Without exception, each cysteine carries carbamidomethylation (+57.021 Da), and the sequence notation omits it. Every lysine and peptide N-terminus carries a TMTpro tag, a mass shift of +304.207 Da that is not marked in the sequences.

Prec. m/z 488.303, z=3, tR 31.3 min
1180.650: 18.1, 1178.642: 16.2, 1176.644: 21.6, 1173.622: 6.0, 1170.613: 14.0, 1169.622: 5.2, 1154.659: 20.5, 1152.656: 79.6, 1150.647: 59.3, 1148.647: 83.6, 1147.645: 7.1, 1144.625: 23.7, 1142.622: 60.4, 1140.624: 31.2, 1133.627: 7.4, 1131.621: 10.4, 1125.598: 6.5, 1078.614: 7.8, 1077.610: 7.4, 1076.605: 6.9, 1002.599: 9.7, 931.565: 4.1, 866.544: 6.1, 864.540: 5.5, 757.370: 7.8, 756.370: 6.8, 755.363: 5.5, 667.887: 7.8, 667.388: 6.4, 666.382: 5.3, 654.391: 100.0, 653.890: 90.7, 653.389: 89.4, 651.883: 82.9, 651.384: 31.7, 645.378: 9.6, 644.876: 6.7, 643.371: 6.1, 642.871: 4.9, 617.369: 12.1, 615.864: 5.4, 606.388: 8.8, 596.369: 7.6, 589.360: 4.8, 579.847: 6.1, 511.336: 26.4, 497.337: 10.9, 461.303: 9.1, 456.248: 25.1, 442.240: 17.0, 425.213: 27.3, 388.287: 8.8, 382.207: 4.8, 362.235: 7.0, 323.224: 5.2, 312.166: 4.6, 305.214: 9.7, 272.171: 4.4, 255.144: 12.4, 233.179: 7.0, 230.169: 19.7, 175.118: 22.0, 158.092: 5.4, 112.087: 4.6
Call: GVAGKP[Oxidation]GPR (about even, 40%)
Precursor neutral mass: 1461.887 Da
Fragment matches: 175.118: y1+, 272.171: y2+, 442.240: y4+, 931.565: y6+, 1002.599: y7+, 362.235: b1+, 461.303: b2+, 589.360: b4+, 511.336: b5++, 596.369: b7++, 158.092: y1-NH3+, 255.144: y2-NH3+, 312.166: y3-NH3+, 425.213: y4-NH3+, 112.087: R-NH3 immonium, 305.214: tag ion

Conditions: Organism: Homo sapiens. Digestion enzyme: trypsin. The mass spectrometer used was Orbitrap Exploris 480, with HCD as the fragmentation method.